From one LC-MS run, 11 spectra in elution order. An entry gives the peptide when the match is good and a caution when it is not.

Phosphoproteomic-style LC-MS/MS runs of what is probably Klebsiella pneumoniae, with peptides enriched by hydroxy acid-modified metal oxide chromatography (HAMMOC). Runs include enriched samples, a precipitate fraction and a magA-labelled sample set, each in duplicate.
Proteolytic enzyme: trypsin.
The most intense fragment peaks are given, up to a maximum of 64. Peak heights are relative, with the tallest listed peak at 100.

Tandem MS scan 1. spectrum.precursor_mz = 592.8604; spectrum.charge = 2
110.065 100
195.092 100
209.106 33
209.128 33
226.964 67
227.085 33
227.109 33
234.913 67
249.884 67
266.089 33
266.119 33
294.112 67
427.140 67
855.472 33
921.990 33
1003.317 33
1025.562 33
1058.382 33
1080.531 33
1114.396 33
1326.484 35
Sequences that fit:
1. HAVQVYKVLK	60%
Precursor neutral mass: 1183.706 Da
Fragment annotation: b2+ = 209.106

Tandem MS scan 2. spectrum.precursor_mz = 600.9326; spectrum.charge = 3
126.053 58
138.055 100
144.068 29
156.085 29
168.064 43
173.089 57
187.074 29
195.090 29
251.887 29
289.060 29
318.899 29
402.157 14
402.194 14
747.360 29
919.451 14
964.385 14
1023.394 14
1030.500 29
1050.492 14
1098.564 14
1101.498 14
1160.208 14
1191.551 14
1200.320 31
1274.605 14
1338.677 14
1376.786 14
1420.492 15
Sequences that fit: unidentified
Precursor neutral mass: 1799.776 Da

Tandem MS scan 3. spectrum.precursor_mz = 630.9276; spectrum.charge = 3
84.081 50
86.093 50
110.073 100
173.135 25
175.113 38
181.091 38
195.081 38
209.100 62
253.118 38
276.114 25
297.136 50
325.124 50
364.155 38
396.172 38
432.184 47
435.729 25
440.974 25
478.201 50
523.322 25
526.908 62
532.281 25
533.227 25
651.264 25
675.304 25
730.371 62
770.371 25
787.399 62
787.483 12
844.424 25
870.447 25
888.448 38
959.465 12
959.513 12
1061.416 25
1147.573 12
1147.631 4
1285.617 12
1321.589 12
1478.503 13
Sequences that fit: not identified
Precursor neutral mass: 1889.761 Da

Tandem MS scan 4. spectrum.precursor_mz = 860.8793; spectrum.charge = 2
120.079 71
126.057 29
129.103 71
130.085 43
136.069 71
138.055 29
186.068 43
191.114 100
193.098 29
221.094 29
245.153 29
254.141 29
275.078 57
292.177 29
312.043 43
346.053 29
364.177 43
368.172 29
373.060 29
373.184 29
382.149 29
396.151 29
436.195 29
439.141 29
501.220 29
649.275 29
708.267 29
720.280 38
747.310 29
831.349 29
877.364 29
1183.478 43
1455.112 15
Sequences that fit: unidentified
Precursor neutral mass: 1719.744 Da

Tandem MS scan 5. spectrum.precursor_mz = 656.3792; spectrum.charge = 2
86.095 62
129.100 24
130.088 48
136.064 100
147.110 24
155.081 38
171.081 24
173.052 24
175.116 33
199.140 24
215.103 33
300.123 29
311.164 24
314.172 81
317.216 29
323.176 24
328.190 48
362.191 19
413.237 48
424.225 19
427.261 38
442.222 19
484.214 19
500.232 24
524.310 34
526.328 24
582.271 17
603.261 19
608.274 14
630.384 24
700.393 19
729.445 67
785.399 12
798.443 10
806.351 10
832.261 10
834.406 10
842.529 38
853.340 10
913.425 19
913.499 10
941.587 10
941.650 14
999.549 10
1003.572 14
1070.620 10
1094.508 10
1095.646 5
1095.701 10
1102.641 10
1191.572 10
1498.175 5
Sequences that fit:
1. TDGPVLVDVVVAK	98%
Chemical formula: C59H102N14O19
Monoisotopic mass: 1310.7446 Da
Precursor error: -0.5 ppm
Bonds covered: 7 of 12
Precursor neutral mass: 1310.744 Da
Fragment annotation: y1+ = 147.110, y3+ = 317.216, y6+ = 630.384, y7+ = 729.445, y8+ = 842.529, y9+ = 941.587, y11+ = 1095.701, y1-H2O+ = 129.100, y1-NH3+ = 130.088, internal VDV = 314.172, internal VDVV = 413.237, internal PVLVD = 524.310, L/I immonium = 86.095

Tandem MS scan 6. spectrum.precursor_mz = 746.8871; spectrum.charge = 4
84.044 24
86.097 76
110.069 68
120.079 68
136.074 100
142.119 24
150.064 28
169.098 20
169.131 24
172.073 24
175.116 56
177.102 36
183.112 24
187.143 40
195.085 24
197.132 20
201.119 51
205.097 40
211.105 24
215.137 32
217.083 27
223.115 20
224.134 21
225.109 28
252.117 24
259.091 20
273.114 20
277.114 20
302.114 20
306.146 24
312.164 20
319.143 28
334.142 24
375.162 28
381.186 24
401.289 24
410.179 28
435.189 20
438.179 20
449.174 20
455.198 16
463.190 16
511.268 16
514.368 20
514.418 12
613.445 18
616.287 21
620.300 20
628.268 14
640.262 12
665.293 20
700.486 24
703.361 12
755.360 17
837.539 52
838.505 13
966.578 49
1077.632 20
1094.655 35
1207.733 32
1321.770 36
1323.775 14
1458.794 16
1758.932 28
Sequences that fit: no confident match
Precursor neutral mass: 2983.519 Da

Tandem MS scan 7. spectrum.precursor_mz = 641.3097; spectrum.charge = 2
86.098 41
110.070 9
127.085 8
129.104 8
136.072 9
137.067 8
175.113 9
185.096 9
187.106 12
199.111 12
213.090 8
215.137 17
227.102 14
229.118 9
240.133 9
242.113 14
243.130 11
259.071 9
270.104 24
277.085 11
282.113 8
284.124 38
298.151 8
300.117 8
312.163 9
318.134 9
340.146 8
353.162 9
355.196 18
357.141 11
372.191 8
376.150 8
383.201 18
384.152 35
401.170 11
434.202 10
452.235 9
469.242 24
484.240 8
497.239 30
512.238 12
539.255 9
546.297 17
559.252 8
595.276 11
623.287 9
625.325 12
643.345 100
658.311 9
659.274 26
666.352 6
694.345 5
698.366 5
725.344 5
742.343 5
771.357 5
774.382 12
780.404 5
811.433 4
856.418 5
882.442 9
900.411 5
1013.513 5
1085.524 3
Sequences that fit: none found
Precursor neutral mass: 1280.605 Da

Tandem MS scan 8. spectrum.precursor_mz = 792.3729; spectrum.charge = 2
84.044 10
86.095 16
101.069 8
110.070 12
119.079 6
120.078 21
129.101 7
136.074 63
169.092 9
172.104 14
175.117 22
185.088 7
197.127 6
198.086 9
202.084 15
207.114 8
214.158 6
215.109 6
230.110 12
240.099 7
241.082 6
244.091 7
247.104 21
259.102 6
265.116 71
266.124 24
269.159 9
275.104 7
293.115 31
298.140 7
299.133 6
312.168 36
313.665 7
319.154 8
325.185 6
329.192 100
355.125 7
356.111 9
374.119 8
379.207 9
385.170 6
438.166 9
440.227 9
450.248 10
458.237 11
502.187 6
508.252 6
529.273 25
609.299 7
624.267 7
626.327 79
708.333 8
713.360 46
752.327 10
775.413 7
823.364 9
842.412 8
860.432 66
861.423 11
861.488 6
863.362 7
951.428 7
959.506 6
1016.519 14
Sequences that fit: unidentified
Precursor neutral mass: 1582.731 Da
Some peaks fit a peptide that may have been co-isolated: EYYEQDEELHQALTQIGTGVFSPAEPGR [z=4] - y1+ = 175.117, b2+ = 293.115, y3+ = 329.192, y4+ = 458.237, y5+ = 529.273, y6+ = 626.327, y7+ = 713.360, y8+ = 860.432, y9+ = 959.506, y10+ = 1016.519

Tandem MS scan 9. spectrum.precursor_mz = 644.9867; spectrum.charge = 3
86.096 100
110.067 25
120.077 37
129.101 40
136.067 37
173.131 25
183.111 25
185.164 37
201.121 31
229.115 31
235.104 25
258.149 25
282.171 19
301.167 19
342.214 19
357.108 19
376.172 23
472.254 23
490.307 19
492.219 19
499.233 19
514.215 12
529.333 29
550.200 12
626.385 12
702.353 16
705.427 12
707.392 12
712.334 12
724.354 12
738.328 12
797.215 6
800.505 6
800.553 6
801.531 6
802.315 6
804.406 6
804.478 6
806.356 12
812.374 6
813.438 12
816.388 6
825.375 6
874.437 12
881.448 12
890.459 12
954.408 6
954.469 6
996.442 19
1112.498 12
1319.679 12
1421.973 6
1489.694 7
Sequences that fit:
1. LSELSATELGEWSAHFR	55%
Precursor neutral mass: 1931.938 Da
Fragment annotation: b2+ = 201.121, b7+ = 702.353, b15++ = 806.356, b2-H2O+ = 183.111, a2+ = 173.131, L/I immonium = 86.096

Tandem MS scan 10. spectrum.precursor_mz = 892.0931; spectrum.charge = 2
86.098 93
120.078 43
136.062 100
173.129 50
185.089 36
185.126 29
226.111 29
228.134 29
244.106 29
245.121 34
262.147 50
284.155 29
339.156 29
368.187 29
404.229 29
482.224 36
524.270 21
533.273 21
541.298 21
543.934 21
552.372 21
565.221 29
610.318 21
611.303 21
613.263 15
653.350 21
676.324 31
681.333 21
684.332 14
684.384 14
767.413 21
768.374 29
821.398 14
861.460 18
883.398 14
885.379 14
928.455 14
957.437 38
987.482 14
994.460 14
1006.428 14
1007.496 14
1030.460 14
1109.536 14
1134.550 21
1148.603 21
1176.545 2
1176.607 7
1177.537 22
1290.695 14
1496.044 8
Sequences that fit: no reliable match
Precursor neutral mass: 1782.172 Da

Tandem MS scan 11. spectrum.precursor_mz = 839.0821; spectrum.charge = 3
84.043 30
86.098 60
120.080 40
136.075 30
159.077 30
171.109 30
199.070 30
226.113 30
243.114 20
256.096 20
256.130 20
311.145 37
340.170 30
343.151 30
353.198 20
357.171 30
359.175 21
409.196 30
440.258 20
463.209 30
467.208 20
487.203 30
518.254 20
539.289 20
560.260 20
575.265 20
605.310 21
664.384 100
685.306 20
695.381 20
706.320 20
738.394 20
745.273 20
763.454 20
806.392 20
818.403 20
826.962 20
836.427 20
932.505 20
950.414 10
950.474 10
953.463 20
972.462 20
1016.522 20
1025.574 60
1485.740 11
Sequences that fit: unknown
Precursor neutral mass: 2514.224 Da